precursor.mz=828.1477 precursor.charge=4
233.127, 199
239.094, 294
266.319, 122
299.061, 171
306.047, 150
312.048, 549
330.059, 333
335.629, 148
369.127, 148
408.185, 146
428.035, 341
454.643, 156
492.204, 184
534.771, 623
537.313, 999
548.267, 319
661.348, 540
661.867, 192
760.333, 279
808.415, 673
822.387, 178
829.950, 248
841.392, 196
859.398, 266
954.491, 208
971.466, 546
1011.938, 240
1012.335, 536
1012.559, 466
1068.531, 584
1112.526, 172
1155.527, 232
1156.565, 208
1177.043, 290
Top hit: TAETELDVVEGMQFDRGYLSPYFITNADK (highly likely, 90%)
Mods: none
Formula: C147H221N35O50S
Monoisotopic mass: 3308.5547 Da
Precursor mass error: +2.1 ppm
Share of listed intensity explained: 37%
Bonds covered: 7 of 28
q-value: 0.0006
Protein: Chaperonin GroEL (groEL, B8H163)
Observed mass: 3308.562 Da
Labelled peaks:
y5: 548.267
y6: 661.348
y7: 808.415
y8: 971.466
y9: 1068.531
y9²⁺: 534.771
b7: 760.333
b8: 859.398
b8-H2O: 841.392

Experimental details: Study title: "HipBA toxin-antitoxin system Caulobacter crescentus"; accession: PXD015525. The sample comes from Caulobacter vibrioides NA1000. Sample details: strain: NA1000; material: cells; genotype: wild type; time: exponential phase; medium: PYE; extract: SCX fraction, IMAC phosphopeptide enrichment. Protease: trypsin. Mass spectrometer Q Exactive, fragmentation HCD.